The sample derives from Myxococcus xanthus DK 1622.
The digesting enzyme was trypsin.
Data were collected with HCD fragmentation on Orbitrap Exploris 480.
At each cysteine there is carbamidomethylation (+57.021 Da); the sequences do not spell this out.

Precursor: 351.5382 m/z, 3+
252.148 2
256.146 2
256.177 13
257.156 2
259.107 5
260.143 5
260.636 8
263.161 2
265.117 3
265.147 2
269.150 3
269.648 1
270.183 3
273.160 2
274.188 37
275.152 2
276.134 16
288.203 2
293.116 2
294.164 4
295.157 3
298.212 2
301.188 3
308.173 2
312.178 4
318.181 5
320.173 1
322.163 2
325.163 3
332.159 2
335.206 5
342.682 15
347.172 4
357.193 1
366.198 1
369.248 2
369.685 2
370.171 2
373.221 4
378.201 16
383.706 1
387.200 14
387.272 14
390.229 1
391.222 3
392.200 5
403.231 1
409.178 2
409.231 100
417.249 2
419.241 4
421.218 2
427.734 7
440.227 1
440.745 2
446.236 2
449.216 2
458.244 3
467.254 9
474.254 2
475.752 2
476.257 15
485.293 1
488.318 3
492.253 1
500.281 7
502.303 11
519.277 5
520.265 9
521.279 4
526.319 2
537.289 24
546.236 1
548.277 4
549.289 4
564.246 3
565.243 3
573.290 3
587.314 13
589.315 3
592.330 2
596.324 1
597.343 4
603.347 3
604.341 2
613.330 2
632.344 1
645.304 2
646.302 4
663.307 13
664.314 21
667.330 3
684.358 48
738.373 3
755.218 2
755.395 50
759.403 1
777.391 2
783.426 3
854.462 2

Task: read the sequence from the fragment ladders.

The precursor at m/z 351.5382, charge 3+, has a neutral mass of 1051.593 Da.

y series, read from the C-terminus, starting from water plus a proton (19.018):
y2 312.178: +293.160 = a gap (could be H + R, in either order)
y3 409.231: +97.053 = P
y4 537.289: +128.058 = Q
y5 684.358: +147.069 = F
y6 755.395: +71.037 = A
y7 854.462: +99.067 = V
What remains between the final y ion and the whole peptide (MH+)? 198.14 = maybe V + V

b ladder (N-terminus first), start = proton (1.007):
b? 298.212: +297.205 = an unassigned stretch
b? 369.248: +71.036 = A

These singly charged ions give only part of the sequence: [198.14 Da]VAFQP[293.160 Da].

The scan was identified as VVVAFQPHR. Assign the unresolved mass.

VV accounts for the 198.14 gap (calc. 198.137).
HR accounts for the 293.160 gap (calc. 293.160).
The peptide's calculated mass is 1051.593 Da.

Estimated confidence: confident, 99%
Fragment matches:
312.178 → y2
409.231 → y3
537.289 → y4
269.150 → y4(2+)
684.358 → y5
342.682 → y5(2+)
755.395 → y6
378.201 → y6(2+)
854.462 → y7
427.734 → y7(2+)
298.212 → b3
369.248 → b4
391.222 → y3-18
392.200 → y3-17
519.277 → y4-18
520.265 → y4-17
260.636 → y4-17(2+)
667.330 → y5-17
738.373 → y6-17
369.685 → y6-17(2+)
270.183 → internal-VVA
276.134 → internal-FQ
318.181 → internal-VAF
347.172 → internal-AFQ
417.249 → internal-VVAF
446.236 → internal-VAFQ